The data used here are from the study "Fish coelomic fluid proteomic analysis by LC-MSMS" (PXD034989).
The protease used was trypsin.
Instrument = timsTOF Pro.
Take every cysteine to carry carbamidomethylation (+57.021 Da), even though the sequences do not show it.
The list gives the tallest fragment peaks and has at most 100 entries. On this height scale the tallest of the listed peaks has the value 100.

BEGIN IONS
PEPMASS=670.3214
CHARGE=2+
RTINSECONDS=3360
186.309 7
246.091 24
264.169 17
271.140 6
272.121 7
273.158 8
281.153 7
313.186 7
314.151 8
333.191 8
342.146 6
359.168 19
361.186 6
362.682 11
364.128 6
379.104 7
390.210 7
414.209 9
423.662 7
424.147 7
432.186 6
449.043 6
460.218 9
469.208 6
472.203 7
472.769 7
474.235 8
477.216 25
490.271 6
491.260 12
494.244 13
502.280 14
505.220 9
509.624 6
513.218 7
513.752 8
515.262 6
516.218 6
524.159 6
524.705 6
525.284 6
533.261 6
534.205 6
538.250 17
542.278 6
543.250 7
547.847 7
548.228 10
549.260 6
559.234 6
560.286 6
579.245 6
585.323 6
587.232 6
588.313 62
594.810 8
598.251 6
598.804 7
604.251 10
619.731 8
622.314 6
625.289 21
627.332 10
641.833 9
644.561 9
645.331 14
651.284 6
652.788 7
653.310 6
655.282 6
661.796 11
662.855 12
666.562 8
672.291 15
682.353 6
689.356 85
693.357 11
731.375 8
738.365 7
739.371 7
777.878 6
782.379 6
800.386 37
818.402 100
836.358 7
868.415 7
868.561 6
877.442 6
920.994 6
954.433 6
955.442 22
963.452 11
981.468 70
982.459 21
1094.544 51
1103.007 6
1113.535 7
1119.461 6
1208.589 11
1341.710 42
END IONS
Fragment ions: 246.091 b2+, 333.191 y2+, 342.146 b3-NH3+, 359.168 b3+, 390.210 y3+, 474.235 y4-NH3+, 491.260 y4+, 505.220 b4-NH3+, 588.313 y5+, 651.284 b5+, 661.796 p-NH3++, 689.356 y6+, 800.386 y7-H2O+, 818.402 y7+, 963.452 y8-H2O+, 981.468 y8+, 1094.544 y9+, 1208.589 y10+
Best match: MNLYETPTGWK - 99%
PTMs: none | Formula: C61H90N14O18S | Monoisotopic mass: 1338.6278 Da | Mass error: +0.3 ppm | Precursor neutral mass: 1338.628 Da